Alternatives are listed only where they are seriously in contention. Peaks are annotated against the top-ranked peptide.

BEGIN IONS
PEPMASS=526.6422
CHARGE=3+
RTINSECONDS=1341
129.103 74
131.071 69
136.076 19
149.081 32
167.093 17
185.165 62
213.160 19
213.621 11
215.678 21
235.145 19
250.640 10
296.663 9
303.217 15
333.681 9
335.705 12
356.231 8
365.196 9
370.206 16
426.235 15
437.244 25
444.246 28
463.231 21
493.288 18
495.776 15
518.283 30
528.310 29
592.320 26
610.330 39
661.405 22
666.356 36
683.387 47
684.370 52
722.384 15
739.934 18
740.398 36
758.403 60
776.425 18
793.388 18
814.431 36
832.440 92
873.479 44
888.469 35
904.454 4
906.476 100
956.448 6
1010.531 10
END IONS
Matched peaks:
ion	m/z
y_2 +RK	303.217
y_6	661.405
y_7 +D	776.425
y_8 +P	873.479
y_8 2+	437.244
y_9 +H	1010.531
y_12 2+ +KQV	683.387
y_13 2+ +L	739.934
b_2 +VL	213.160
y_1-H2O	129.103
y_7-H2O	758.403
y_11-H2O 2+	610.330
a_2	185.165
internal-KQV	356.231
internal-QVH	365.196
internal-KQVH	493.288
Plausible peptides:
1. VLKQVHPDTGISRK 0.99
Calculated mass: 1576.9049 Da
Precursor error: -0.1 ppm
Share of listed intensity explained: 37%
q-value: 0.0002
Organism: Plasmodium falciparum
Observed mass: 1576.905 Da
Residues whose order the peaks leave open: K3-V5, T9-S12, R13-K14

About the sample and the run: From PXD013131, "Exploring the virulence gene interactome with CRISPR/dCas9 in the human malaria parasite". Source organism: Plasmodium falciparum 3D7. The sample: strain: 3D7. The proteins were cleaved with trypsin. The instrument in this experiment was Q Exactive HF-X; ions were fragmented by HCD.